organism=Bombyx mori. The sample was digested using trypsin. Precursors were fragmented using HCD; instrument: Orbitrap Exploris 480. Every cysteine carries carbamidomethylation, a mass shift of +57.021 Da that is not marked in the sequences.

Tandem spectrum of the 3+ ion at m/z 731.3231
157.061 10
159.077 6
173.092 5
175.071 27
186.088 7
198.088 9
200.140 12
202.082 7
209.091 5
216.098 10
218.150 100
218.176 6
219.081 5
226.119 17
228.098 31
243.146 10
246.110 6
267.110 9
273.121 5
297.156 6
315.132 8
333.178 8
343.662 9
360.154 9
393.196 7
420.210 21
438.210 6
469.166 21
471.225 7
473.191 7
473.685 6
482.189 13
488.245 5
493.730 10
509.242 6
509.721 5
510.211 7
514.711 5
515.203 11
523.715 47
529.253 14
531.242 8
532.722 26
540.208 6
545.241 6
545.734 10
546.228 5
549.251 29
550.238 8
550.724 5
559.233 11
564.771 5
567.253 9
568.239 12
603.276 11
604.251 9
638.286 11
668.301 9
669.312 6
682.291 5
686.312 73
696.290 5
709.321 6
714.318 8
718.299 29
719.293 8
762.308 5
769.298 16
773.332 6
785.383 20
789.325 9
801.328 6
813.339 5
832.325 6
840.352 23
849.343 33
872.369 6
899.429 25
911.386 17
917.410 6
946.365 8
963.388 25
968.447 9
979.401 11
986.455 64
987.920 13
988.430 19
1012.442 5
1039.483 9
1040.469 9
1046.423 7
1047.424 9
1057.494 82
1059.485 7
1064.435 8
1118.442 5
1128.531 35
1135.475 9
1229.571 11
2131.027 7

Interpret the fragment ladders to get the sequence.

Precursor neutral mass is 2190.947 Da (m/z 731.3231, charge state 3+).

y ions: C-terminus first, starting mass water plus a proton (19.018):
y2 218.150: +199.132 = a gap consistent with A + K
y3 333.178: +115.028 = D
y4 420.210: +87.032 = S
y5 549.251: +129.041 = E
y6 686.312: +137.061 = H
y7 785.383: +99.071 = V
y8 899.429: +114.046 = N
y9 986.455: +87.026 = S
y10 1057.494: +71.039 = A
y11 1128.531: +71.037 = A
y12 1229.571: +101.040 = T
Remaining mass between the last y ion and MH+: 962.38 = an unassigned stretch

b series from the N-terminal end, starting value H+ (1.007):
b2 175.071: +174.064 = maybe S + S
b3 246.110: +71.039 = A
b4 360.154: +114.044 = N
b5 488.245: +128.091 = K
b6 603.276: +115.031 = D
b7 718.299: +115.023 = D
b8 849.343: +131.044 = M
b9 963.388: +114.045 = N
b10 1064.435: +101.047 = T
b11 1135.475: +71.040 = A

Putting the steps together: <174.064>ANKDDMNTAASNVHESD<199.132>. This is not a full sequence.

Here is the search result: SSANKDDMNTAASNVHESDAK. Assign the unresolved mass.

SS weighs 174.064, for the gap of 174.064.
AK weighs 199.132, for the gap of 199.132.
Peptide mass: 2190.945 Da (calculated).

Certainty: 0.99
Marked peaks: 218.150 y_2 | 1057.494 y_10 | 686.312 y_6 | 986.455 y_9 | 523.715 b_10-H2O^2+ | 1128.531 y_11 | 849.343 b_8 | 228.098 b_3-H2O | 549.251 y_5 | 718.299 b_7 | 175.071 b_2 | 532.722 b_10^2+ | 963.388 b_9 | 899.429 y_8 | 420.210 y_4 | 469.166 internal-HESD | 785.383 y_7 | 988.430 b_19^2+ 13C | 529.253 y_10^2+ | 482.189 b_9^2+ | 987.920 b_19^2+ | 200.140 y_2-H2O | 568.239 b_11^2+ | 559.233 b_11-H2O^2+ | 979.401 b_19-NH3^2+ | 603.276 b_6 | 1229.571 y_12 | 157.061 b_2-H2O | 243.146 internal-NK | 493.730 y_9^2+ | 216.098 internal-NT | 198.088 internal-NT-H2O | 668.301 y_6-H2O | 267.110 internal-HE | 360.154 b_4 | 968.447 y_9-H2O | 343.662 y_6^2+ | 1040.469 y_10-NH3 | 1039.483 y_10-H2O | 1135.475 b_11 | 1047.424 b_10-H2O 13C | 333.178 y_3 | 946.365 b_9-NH3 | 1064.435 b_10 | 531.242 y_5-H2O | 1046.423 b_10-H2O | 202.082 internal-SN | 186.088 internal-AN | 473.191 b_9-H2O^2+ | 471.225 b_5-NH3 | 393.196 y_7^2+ | 159.077 internal-SA | 246.110 b_3 | 832.325 b_8-NH3 | 473.685 b_9-NH3^2+ | 438.210 internal-SNVH | 173.092 internal-TA | 273.121 internal-SAN | 564.771 y_11^2+ | 488.245 b_5 | 1118.442 b_11-NH3